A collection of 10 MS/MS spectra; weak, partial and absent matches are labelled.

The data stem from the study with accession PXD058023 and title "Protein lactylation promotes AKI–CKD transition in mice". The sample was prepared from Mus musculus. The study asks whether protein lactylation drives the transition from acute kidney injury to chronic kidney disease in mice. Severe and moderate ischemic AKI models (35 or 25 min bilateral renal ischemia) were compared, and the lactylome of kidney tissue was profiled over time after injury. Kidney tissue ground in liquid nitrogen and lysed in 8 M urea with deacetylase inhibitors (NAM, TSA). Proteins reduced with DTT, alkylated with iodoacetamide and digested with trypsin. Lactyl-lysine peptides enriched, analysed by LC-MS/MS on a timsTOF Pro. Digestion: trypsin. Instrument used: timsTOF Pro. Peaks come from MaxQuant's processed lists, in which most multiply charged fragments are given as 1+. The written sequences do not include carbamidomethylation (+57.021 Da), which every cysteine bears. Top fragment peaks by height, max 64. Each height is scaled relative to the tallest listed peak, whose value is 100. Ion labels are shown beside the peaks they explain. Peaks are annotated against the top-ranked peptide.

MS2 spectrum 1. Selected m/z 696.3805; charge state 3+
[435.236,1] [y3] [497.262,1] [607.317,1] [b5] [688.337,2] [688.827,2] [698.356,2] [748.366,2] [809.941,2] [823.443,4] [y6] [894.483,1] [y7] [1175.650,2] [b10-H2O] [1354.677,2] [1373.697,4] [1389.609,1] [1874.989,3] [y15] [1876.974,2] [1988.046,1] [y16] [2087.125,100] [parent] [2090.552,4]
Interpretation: VLQEHVK[+72.0211]SVTAPYKYPR, unlikely, 35%

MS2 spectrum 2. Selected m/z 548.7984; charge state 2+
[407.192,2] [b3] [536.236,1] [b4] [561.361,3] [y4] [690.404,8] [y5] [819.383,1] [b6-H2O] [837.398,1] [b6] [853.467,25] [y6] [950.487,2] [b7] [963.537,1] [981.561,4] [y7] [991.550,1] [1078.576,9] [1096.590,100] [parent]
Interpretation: DKYEK[+86.0368]SLK, probable, 85%
Modifications: hydroxyisobutyrylation on K5; Species: Mus musculus

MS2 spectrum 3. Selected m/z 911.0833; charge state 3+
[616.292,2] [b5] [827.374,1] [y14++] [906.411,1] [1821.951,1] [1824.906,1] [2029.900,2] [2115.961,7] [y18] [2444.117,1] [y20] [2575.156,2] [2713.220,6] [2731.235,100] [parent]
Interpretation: ASENK[+86.0368]SFDIFCDVGHM[+15.9949]ALDTLMK, unlikely, 20%; or ASENK[+86.0368]SFDIFCDVGHMALDTLM[+15.9949]K, unlikely, 15%

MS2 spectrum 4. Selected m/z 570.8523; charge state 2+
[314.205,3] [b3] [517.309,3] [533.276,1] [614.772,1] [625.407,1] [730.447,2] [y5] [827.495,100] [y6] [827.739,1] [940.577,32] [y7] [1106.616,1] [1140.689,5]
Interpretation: SLLPK[+86.0368]EIVR, possible, 40%

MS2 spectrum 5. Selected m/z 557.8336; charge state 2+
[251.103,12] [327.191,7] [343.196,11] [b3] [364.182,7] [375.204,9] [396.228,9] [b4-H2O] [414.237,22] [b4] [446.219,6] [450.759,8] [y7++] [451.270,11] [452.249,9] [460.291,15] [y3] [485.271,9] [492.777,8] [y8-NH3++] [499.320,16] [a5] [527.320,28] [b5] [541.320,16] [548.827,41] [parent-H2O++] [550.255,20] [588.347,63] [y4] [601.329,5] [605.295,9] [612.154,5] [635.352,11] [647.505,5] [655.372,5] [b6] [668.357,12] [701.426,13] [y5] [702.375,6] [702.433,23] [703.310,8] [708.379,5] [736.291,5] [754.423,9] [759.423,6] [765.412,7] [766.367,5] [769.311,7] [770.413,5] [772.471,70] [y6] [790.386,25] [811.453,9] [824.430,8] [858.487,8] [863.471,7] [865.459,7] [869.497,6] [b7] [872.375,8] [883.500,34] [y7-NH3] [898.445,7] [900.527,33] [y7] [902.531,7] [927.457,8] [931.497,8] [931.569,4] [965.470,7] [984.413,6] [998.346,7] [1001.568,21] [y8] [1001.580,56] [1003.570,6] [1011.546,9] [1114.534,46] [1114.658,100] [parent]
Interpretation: LTQAIQK[+86.0368]AR, probable, 90%
Modifications: hydroxyisobutyrylation on K7; Species: Mus musculus

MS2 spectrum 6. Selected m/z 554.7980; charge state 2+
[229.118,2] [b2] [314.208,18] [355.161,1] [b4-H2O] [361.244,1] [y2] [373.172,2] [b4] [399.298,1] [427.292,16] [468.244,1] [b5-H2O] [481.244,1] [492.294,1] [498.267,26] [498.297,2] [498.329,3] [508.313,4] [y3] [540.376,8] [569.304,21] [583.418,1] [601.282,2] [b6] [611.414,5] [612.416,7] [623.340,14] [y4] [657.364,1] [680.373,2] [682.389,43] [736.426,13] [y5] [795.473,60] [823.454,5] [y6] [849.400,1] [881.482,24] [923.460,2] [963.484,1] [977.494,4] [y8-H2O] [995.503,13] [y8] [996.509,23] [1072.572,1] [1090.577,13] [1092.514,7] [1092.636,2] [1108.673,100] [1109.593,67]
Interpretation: IDGSLDFK[+86.0368]K, possible, 40%

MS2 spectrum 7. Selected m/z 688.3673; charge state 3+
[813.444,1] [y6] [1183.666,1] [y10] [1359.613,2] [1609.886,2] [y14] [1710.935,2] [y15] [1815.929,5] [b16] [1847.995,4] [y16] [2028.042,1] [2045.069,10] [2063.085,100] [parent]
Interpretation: NTHTGQIQGSLIHVK[+86.0368]DTK, unlikely, 35%

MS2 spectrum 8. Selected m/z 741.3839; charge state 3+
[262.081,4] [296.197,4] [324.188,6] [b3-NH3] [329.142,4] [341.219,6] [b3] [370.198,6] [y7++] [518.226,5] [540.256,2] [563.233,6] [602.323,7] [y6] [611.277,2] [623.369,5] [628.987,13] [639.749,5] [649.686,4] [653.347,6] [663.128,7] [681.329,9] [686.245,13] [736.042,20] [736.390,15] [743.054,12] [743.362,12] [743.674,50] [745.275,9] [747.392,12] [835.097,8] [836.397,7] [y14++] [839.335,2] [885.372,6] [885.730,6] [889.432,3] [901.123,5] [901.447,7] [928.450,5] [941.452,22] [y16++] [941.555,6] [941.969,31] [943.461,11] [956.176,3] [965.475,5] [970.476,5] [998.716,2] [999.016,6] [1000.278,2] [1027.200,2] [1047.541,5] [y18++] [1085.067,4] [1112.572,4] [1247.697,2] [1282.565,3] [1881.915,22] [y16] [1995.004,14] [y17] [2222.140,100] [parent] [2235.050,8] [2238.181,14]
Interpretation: QVIPLTEEEK[+86.0368]TEHGVAAER, unlikely, 35%

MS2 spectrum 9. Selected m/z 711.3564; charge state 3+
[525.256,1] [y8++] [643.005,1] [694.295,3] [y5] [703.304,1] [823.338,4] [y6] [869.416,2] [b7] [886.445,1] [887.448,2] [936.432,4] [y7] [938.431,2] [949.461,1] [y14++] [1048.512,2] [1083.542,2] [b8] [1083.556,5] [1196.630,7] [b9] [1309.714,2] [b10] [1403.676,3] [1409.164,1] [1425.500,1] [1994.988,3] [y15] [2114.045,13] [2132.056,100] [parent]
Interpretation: HPYLTQEK[+86.0368]LIEYCHSK, possible, 40%

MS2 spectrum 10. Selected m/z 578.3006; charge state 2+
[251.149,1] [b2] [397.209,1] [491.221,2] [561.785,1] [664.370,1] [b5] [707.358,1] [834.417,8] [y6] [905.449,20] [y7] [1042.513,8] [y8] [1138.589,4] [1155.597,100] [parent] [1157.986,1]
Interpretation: LHAQK[+86.0368]AMDR, probable, 85%
Modifications: hydroxyisobutyrylation on K5; Species: Mus musculus